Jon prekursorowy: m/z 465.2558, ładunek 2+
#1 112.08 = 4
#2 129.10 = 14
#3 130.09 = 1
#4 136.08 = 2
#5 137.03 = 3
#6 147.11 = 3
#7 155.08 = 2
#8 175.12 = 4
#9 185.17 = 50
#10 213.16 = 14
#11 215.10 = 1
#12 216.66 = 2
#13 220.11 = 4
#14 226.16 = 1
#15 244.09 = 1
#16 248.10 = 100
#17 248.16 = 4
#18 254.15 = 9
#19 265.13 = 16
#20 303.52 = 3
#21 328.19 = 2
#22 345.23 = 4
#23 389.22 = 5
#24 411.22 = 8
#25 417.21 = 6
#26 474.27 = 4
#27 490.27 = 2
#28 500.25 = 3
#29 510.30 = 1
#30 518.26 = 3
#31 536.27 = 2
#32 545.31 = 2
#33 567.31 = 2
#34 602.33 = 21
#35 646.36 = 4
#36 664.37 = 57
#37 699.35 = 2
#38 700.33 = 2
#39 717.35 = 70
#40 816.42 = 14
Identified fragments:
175.12: y(1)
345.23: y(3)
474.27: y(4)
545.31: y(5)
602.33: y(6)
717.35: y(7)
816.42: y(8)
213.16: b(2)
328.19: b(3)
699.35: y(7)-H2O
700.33: y(7)-NH3
185.17: a(2)
215.10: int VD
244.09: int DGA
Best candidate: IVDGAEAVR (high, 99%)
Elemental formula: C39H68N12O14
Explained intensity: 42%
Bonds covered: 7 of 8
Source protein: Dihydrolipoyllysine-residue succinyltransferase component of 2-oxoglutarate dehydrogenase complex (odhB, A0ABT6TBZ3)
Protein positions: 393-401

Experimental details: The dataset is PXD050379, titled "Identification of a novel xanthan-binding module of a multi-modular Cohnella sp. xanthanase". Biological source: Cohnella sp. Culture supernatants in LDS buffer, short NuPAGE run, in-gel trypsin digestion; nanoLC C18 110 min gradient on Q Exactive HF-X, positive DDA HCD; MaxQuant LFQ. Conditions of this sample: strain: 56 VKM B-36720; genome: JAZDQE000000000; material: culture supernatant (secretome); extract: in-gel tryptic digest. The protease used was trypsin. The method of fragmentation was HCD.